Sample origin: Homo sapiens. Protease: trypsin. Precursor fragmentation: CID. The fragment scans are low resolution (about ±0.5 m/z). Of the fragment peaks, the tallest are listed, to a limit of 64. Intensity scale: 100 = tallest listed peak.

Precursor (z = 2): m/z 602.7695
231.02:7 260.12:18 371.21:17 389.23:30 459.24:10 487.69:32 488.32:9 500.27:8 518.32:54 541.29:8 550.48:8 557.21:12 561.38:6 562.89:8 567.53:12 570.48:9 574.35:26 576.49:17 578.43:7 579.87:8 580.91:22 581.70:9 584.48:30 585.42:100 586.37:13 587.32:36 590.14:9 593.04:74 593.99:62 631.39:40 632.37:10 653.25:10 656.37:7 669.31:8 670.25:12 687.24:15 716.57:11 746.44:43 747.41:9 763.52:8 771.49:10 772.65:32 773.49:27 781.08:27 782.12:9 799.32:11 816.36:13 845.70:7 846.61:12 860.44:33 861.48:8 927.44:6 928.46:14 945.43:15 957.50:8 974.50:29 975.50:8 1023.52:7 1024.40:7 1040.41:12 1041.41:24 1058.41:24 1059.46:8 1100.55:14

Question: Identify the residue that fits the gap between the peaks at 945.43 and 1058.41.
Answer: The spacing of 112.98 matches leucine or isoleucine (L/I), whose residue mass is 113.08.

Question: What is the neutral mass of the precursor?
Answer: By the relation M = (m/z − 1.00728) × 2, M is 1203.524 Da.

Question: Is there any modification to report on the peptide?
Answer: The answer is no.

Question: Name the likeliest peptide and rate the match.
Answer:
1) DDNNDLEELK, firm, 99%

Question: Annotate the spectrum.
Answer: 231.02 is b2; 260.12 is y2; 371.21 is y3-H2O; 389.23 is y3; 459.24 is b4; 487.69 is y8^2; 500.27 is y4-H2O; 518.32 is y4; 557.21 is b5-NH3; 631.39 is y5; 632.37 is y5 13C; 669.31 is b6-H2O; 670.25 is b6-NH3; 687.24 is b6; 746.44 is y6; 747.41 is y6 13C; 799.32 is b7-NH3; 816.36 is b7; 860.44 is y7; 861.48 is y7 13C; 927.44 is b8-H2O; 945.43 is b8; 957.50 is y8-NH3; 974.50 is y8; 975.50 is y8 13C; 1040.41 is b9-H2O; 1041.41 is b9-NH3; 1058.41 is b9; 1059.46 is b9 13C

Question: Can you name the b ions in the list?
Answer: b2, b4, b6, b7, b8 and b9.

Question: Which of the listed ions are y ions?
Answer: y2, y3, y4, y5, y6, y7 and y8.